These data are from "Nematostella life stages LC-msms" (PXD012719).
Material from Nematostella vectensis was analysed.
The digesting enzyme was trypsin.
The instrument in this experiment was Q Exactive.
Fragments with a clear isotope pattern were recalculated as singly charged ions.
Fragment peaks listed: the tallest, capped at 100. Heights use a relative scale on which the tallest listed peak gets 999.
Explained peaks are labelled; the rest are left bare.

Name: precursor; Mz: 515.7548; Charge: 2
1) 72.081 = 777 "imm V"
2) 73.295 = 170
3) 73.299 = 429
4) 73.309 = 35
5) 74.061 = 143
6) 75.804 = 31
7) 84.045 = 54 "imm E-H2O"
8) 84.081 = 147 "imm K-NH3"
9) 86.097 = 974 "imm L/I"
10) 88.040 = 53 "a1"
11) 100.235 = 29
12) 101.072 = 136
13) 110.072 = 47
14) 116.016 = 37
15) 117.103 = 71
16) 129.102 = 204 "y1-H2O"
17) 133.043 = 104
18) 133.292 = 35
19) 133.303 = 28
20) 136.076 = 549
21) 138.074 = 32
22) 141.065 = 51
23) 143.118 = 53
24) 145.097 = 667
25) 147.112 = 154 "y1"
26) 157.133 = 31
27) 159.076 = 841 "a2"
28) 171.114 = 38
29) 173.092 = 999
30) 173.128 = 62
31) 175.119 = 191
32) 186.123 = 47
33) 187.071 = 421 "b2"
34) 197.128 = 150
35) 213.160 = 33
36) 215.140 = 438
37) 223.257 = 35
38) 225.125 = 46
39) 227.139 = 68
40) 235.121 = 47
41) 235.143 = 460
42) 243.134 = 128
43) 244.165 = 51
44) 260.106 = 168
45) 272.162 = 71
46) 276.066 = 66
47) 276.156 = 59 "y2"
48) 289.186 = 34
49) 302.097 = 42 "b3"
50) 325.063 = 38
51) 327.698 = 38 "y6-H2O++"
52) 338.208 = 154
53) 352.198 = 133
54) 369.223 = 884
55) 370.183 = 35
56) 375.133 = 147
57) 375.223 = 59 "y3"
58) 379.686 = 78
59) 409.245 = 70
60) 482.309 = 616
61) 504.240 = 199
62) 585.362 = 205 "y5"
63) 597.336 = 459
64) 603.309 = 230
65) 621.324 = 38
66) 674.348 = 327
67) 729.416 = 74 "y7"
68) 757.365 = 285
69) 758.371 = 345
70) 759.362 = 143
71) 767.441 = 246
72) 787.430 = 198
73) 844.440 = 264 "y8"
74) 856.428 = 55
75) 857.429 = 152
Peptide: DADGSPLVEK
Confidence: 0.98
Next best: n/a
PTMs: none
Formula: C43H71N11O18
Calculated monoisotopic mass: 1029.4979 Da
Precursor mass error: -2.7 ppm
Matched intensity: 29%
Bond coverage: 6 of 9
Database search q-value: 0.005
Order not fixed by the main ion series: D1-A2, G4-S5, P6-L7